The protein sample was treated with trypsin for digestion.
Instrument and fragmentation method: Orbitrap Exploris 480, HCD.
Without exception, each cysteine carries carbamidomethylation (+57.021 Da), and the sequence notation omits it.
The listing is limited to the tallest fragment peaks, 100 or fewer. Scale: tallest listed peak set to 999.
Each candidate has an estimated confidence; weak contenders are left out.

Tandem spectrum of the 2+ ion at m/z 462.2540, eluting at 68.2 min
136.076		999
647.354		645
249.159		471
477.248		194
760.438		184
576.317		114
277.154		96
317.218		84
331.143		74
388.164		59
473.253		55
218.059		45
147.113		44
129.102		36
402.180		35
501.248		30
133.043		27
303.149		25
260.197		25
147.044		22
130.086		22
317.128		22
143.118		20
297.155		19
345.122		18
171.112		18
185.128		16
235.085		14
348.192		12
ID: YLAVCGLK (near certain)
Theoretical neutral mass: 922.4946 Da | Mass error: -1.3 ppm | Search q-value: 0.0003
Explained peaks: 136.076 (immonium Y); 647.354 (y6); 249.159 (a2); 477.248 (y4); 760.438 (y7); 576.317 (y5); 277.154 (b2); 317.218 (y3); 331.143 (int. AVC); 388.164 (int. AVCG); 218.059 (int. CG); 147.113 (y1); 129.102 (y1-H2O); 133.043 (immonium C(cam)); 260.197 (y2); 130.086 (y1-NH3); 317.128 (int. VCG); 143.118 (int. AV-CO); 171.112 (int. AV); 185.128 (int. LA); 348.192 (b3)